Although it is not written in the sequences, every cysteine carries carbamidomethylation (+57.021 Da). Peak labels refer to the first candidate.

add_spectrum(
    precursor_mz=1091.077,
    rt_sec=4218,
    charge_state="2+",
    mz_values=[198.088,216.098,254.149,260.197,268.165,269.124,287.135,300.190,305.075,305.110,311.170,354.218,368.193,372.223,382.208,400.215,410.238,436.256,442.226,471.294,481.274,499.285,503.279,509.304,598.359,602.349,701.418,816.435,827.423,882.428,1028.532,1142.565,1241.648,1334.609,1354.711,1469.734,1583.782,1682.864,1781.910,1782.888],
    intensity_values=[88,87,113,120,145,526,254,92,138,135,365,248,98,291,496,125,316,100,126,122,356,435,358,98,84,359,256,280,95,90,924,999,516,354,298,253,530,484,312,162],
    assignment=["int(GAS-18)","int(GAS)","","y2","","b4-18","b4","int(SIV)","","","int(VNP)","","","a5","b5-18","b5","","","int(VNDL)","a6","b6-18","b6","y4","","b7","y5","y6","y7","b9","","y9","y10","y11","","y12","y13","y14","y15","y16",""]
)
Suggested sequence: AGASIVVNDLVNPDDVVNEIK - almost certain, 99%
Explained intensity: 82% | Taxon: Sordaria macrospora | Precursor neutral mass: 2180.139 Da | Order not fixed by the main ion series: A1-S4, P13-D14, N18-E19, I20-K21

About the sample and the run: The biological material was derived from Sordaria macrospora. Proteolytic enzyme: trypsin. Acquisition: HCD on Q Exactive HF.